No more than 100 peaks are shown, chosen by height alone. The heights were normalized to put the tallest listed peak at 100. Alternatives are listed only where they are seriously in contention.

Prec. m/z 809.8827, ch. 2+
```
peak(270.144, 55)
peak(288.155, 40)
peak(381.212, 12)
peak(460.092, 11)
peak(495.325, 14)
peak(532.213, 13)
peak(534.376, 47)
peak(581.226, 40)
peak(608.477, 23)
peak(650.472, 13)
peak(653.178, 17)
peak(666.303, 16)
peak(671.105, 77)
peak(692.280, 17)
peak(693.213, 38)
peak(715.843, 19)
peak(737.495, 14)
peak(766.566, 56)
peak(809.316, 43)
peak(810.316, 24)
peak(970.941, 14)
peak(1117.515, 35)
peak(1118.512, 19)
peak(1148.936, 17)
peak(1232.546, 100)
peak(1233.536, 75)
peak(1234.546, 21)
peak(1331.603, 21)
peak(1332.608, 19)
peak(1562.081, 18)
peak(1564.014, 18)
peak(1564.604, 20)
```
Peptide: STVVDSDEYNKAYK
ID confidence: 90%
Modifications: none; Elemental formula: C70H107N17O27; Monoisotopic mass: 1617.7522 Da; Mass error: -0.9 ppm; Share of listed intensity explained: 35%; Protein match: Chaperone protein DnaJ (SS50377_16409, V6LGZ6); Residues: 468-481; Order not fixed by the main ion series: S1-T2, S6-K11, A12-K14
Peak identities: 270.144: b3-H2O+, 288.155: b3+, 381.212: y3+, 666.303: y11++, 715.843: y12++, 1117.515: y9+, 1118.512: y9+ iso1, 1232.546: y10+, 1331.603: y11+, 1332.608: y11+ iso1

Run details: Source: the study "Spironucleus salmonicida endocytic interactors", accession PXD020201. Sample source (organism): Spironucleus salmonicida. Native anti-HA co-immunoprecipitation from wild-type and HA-CHC transgenic S. salmonicida trophozoites without cross-linking; SDS-PAGE, Instant blue staining, in-gel trypsin digestion; label-free LC-MS/MS on Orbitrap Fusion Lumos; Scaffold spectral-count filtering. Digestion of the proteins employed trypsin. What were the spectra measured on? Orbitrap Fusion Lumos.